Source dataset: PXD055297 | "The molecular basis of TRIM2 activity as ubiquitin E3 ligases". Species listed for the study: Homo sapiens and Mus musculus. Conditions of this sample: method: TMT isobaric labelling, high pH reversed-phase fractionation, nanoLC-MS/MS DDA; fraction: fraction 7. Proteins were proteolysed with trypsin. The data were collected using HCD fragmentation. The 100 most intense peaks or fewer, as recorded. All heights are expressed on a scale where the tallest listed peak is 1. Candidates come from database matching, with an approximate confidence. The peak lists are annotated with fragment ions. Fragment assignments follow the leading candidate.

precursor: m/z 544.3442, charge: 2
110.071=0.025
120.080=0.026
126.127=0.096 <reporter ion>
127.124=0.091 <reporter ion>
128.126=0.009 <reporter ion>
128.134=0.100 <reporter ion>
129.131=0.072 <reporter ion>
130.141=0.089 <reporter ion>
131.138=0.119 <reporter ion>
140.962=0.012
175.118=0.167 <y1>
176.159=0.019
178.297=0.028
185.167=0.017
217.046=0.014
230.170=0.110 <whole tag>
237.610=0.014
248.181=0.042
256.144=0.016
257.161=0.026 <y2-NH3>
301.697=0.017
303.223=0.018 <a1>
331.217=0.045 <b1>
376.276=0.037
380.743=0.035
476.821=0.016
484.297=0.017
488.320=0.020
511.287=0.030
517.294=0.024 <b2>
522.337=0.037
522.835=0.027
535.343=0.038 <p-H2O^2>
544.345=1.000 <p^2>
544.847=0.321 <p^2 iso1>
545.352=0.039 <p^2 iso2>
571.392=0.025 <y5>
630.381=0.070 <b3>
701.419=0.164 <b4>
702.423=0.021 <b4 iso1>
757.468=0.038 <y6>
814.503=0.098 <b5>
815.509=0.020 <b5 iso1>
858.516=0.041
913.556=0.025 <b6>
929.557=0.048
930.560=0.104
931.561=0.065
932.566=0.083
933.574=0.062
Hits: {"[+229.1629]-TWLALVR": "98%"}
PTMs: a TMT 6/10/11-plex tag on the N-terminus | Formula: C49[13C]4H87N12[15N]O11 | Error: -1.3 ppm | Measured neutral mass: 1086.674 Da